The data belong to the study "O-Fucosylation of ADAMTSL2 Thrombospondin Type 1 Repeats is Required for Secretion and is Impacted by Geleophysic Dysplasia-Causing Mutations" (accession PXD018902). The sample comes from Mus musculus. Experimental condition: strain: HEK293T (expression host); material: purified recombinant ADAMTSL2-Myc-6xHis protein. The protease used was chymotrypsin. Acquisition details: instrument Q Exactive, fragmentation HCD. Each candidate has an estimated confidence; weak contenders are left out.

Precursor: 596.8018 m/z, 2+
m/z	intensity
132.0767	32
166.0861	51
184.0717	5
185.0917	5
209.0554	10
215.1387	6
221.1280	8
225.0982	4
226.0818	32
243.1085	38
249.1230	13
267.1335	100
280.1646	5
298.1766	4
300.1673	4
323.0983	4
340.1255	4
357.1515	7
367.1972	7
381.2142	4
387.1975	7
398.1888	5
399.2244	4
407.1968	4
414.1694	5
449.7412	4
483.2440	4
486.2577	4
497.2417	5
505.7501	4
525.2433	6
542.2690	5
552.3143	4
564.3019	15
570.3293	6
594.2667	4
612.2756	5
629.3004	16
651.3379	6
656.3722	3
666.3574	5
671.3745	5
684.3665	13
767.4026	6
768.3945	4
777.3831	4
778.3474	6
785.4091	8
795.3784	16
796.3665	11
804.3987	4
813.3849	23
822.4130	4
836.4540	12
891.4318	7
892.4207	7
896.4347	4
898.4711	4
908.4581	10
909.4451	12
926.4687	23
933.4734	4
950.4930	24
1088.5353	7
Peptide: NQNGKSPSITF, probability 99%
Modified residues: none
Molecular formula: C51H81N15O18
Precursor mass error: +0.5 ppm
Explained intensity: 72%
Bond coverage: 8 of 10
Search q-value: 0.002
Organism: Mus musculus
Order not shown by the fragments: N1-Q2, P7-S8
Matched peaks:
132.0767	32	?
166.0861	51	y1
184.0717	5	?
185.0917	5	int(SP)
209.0554	10	?
215.1387	6	int(IT)
221.1280	8	?
225.0982	4	b2-H2O
226.0818	32	b2-NH3
243.1085	38	b2
249.1230	13	y2-H2O
267.1335	100	y2
280.1646	5	int(PSI-H2O)
298.1766	4	int(PSI)
300.1673	4	int(NGK)
323.0983	4	?
340.1255	4	b3-NH3
357.1515	7	b3
367.1972	7	?
381.2142	4	y7-H2O++
387.1975	7	int(NGKS)
398.1888	5	b8-H2O++
399.2244	4	int(PSIT)
407.1968	4	b8++
414.1694	5	b4
449.7412	4	?
483.2440	4	?
486.2577	4	?
497.2417	5	?
505.7501	4	b10-NH3++
525.2433	6	b5-NH3
542.2690	5	b5
552.3143	4	?
564.3019	15	y5
570.3293	6	?
594.2667	4	?
612.2756	5	b6-NH3
629.3004	16	b6
651.3379	6	y6
656.3722	3	?
666.3574	5	?
671.3745	5	?
684.3665	13	?
767.4026	6	?
768.3945	4	?
777.3831	4	?
778.3474	6	?
785.4091	8	?
795.3784	16	b8-H2O
796.3665	11	?
804.3987	4	?
813.3849	23	b8
822.4130	4	?
836.4540	12	y8
891.4318	7	?
892.4207	7	?
896.4347	4	?
898.4711	4	a9
908.4581	10	b9-H2O
909.4451	12	b9-NH3
926.4687	23	b9
933.4734	4	y9-NH3
950.4930	24	y9
1088.5353	7	?